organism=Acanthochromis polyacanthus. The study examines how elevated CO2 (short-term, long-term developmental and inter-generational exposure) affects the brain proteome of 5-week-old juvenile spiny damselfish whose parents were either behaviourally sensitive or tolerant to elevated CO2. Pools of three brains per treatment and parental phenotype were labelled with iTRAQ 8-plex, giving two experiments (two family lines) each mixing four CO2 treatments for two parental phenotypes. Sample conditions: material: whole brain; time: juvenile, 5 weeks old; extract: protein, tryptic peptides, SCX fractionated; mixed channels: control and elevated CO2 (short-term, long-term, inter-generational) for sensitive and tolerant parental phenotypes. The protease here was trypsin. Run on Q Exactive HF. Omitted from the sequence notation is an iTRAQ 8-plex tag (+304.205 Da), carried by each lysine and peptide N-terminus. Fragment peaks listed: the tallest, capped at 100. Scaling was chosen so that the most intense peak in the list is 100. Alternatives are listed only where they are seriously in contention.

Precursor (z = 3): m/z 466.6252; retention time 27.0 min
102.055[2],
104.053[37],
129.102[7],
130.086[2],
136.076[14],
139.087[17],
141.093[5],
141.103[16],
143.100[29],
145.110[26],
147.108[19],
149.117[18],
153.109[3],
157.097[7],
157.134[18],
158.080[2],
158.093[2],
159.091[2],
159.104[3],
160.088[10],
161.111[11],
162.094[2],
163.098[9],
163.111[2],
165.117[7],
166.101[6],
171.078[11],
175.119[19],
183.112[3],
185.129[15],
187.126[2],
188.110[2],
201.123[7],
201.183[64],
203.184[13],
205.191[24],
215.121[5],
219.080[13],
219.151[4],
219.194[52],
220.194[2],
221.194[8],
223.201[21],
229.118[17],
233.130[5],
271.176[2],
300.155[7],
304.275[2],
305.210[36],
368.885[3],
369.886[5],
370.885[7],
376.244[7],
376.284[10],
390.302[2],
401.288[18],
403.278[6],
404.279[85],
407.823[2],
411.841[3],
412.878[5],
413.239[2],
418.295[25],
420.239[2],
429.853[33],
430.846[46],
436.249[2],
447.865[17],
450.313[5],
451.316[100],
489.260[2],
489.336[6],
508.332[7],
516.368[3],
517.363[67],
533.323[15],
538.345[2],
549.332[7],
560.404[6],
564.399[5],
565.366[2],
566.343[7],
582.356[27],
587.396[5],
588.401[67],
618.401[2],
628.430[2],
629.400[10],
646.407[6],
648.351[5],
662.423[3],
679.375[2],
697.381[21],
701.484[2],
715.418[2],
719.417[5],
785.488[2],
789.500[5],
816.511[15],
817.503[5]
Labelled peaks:
104.053: imm. M
300.155: int(ALD)
305.210: tag ion
376.284: a1
404.279: b1
413.239: int(LALD)
451.316: y1
517.363: b2
560.404: a3
582.356: y2
588.401: b3
679.375: y3-H2O
697.381: y3
701.484: b4
816.511: b5
Possible identities:
  VLALDMK [99%]
Modifications: only the fixed ones
Monoisotopic mass: 1396.8573 Da
Precursor error: -2.5 ppm
Share of listed intensity explained: 37%
Bond coverage: 6 of 6
Protein match: Epoxide hydrolase 2, cytoplasmic (A0A3Q1GP77)
Residues: 233-239
Protein's organism: Acanthochromis polyacanthus